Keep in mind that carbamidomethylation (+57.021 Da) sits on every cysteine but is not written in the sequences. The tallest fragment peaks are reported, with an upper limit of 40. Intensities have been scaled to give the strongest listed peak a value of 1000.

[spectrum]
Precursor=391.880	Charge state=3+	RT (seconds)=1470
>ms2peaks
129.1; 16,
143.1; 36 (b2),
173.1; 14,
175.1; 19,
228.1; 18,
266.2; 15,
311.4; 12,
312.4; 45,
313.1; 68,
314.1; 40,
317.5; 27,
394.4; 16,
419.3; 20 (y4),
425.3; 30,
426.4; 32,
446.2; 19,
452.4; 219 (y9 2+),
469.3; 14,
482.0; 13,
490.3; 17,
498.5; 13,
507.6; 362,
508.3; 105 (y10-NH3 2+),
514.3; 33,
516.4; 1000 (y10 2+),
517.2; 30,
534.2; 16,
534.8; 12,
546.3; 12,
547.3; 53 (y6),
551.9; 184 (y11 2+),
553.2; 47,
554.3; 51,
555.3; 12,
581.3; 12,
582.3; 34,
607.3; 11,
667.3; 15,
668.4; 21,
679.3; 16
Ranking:
- AAQDQIGASGKK, 99%
Molecular formula: C48H84N16O18; Share of listed intensity explained: 59%; Source protein: oxoglutarate dehydrogenase (succinyl-transferring) (B9G79_05650, A0A1Z3N6K0); Protein positions: 300-311; Taxon: Bdellovibrio bacteriovorus; Observed mass: 1172.618 Da; Order not shown by the fragments: D4-I6, G7-A8, S9-K12

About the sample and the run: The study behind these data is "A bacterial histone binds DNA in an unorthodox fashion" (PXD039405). Experimental condition: organism: Bdellovibrio bacteriovorus; material: cells; extract: sucrose gradient top fraction (soluble cytosolic proteins); method: LTQ Orbitrap Velos, CID, 120 min stepped gradient. Digestion: trypsin. Fragmentation method: CID. Fragment m/z values are accurate only to about 0.5.